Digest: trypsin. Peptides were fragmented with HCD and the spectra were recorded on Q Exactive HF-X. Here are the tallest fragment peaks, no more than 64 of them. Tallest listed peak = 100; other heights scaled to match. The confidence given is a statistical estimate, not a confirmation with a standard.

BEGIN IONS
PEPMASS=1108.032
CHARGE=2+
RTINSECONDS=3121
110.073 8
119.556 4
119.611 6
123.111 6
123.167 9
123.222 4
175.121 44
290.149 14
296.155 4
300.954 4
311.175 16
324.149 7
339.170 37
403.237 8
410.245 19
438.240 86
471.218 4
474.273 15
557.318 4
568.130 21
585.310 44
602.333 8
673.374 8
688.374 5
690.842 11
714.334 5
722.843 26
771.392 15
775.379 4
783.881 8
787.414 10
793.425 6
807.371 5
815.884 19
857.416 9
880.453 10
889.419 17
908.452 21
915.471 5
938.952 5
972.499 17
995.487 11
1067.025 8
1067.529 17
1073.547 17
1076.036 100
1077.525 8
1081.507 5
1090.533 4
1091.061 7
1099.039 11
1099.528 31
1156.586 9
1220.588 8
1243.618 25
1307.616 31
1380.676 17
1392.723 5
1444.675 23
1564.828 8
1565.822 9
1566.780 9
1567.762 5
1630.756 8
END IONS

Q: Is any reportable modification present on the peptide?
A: Yes (cyclisation to pyroglutamate on the N-terminus and oxidation on M9).

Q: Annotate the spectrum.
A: 110.073: H immonium, 175.121: y1, 290.149: y2, 296.155: internal-WH-28, 311.175: a3, 324.149: internal-WH, 339.170: b3, 403.237: y3, 410.245: a4, 438.240: b4, 471.218: internal-FWH, 474.273: y4, 557.318: a5, 585.310: b5, 602.333: y5, 673.374: y6, 690.842: y13-64^2, 714.334: y13-17^2, 722.843: y13^2, 771.392: b6, 783.881: y14-64^2, 787.414: y7, 807.371: b14^2, 815.884: y14^2, 857.416: y15-64^2, 880.453: a7, 889.419: y15^2, 908.452: b7, 915.471: y8, 938.952: y16^2, 972.499: y9, 995.487: b8, 1073.547: y10, 1076.036: p-64^2, 1099.039: p-18^2, 1099.528: p-17^2, 1156.586: y11-64, 1220.588: y11, 1243.618: y12-64, 1307.616: y12, 1380.676: y13-64, 1444.675: y13, 1630.756: y14

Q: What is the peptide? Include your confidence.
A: [Gln->pyro-Glu]-QNIVFWHSM[Oxidation]TGQNAQAIDR
Estimated probability: 99%